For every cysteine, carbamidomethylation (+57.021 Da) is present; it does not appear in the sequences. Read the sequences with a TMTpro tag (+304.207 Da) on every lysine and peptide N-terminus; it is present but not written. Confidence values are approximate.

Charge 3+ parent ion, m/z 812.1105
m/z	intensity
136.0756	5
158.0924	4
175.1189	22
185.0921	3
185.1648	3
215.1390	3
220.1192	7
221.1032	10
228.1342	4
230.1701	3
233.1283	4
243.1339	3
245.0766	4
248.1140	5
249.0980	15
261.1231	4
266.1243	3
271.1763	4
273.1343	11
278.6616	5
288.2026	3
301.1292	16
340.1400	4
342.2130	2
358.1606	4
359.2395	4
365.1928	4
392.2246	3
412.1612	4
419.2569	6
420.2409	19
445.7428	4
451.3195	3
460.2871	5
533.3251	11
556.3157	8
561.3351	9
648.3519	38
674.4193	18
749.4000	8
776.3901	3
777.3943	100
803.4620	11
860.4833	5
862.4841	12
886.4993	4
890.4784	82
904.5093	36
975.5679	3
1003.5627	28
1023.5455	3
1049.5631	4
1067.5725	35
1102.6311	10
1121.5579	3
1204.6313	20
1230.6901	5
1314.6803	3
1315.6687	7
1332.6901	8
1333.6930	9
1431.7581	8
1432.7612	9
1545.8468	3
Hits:
1) DLDELIVQHYTELTTAIR (confident, 99%)
Modifications: only the fixed ones; Molecular formula: C102[13C]7H177N25[15N]2O35; Calculated monoisotopic mass: 2433.3076 Da; Precursor mass error: +0.9 ppm; Share of listed intensity explained: 85%; From protein: Exocyst complex component 4 (Exoc4, Q62824); Position in protein: 57-74; Observed mass: 2433.310 Da; Stretches of unproven order: none
Ion assignments: 777.3943: b4; 890.4784: b5; 648.3519: b3; 904.5093: y8; 1067.5725: y9; 1003.5627: b6; 175.1189: y1; 1204.6313: y10; 420.2409: b1; 674.4193: y6; 301.1292: internal HY; 862.4841: a5; 273.1343: internal HY-CO; 533.3251: b2; 803.4620: y7; 1102.6311: b7; 1432.7612: y12 M+1; 1333.6930: y11 M+1; 561.3351: y5; 1332.6901: y11; 749.4000: a4; 1431.7581: y12; 1315.6687: y11-NH3; 460.2871: y4; 136.0756: imm. Y; 1230.6901: b8; 359.2395: y3; 271.1763: y2-NH3; 245.0766: internal DE; 365.1928: internal VQH; 1049.5631: y9-H2O; 886.4993: y8-H2O; 158.0924: y1-NH3; 358.1606: internal LDE; 228.1342: internal VQ; 266.1243: internal QH; 1314.6803: y11-H2O; 975.5679: a6; 288.2026: y2; 243.1339: internal EL; 215.1390: internal LT; 342.2130: y3-NH3

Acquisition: Species sampled: Rattus norvegicus. Conditions of this sample: material: whole brain. Digest: trypsin. Instrument: Orbitrap Fusion; fragmentation: HCD.